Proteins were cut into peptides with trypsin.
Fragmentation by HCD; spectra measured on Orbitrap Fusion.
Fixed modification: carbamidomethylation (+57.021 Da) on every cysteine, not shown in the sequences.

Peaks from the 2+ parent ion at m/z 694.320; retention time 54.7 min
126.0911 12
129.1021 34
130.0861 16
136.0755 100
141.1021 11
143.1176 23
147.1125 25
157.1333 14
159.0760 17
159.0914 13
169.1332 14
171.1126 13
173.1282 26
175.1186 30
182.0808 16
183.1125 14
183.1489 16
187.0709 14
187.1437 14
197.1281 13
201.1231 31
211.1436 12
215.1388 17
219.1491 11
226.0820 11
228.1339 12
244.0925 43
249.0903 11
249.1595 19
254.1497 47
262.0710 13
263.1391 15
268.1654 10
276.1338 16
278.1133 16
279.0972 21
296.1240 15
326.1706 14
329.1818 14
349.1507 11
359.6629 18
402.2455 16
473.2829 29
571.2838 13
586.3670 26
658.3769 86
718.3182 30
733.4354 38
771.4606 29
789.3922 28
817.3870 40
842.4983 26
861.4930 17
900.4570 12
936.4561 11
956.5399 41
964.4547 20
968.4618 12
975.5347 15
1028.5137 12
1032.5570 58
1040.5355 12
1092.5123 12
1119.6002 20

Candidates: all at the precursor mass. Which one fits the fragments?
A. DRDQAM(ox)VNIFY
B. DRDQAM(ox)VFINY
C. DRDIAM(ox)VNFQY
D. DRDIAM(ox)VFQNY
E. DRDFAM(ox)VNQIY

Candidate D, DRDIAM(ox)VFQNY. In terms of matched b and y ions, the counts are 1 for A, 3 for B, 5 for C, 8 for D and 1 for E.

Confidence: confident
Ions assigned: imm. Y (136.0755), y1 (182.0808), y2-H2O (278.1133), y2-NH3 (279.0972), y2 (296.1240), b6(2+) (359.6629), b5 (571.2838), b6 (718.3182), a7 (789.3922), b7 (817.3870), b8-CH4SO (900.4570), a8 (936.4561), b8 (964.4547), b9-CH4SO (1028.5137), b9 (1092.5123)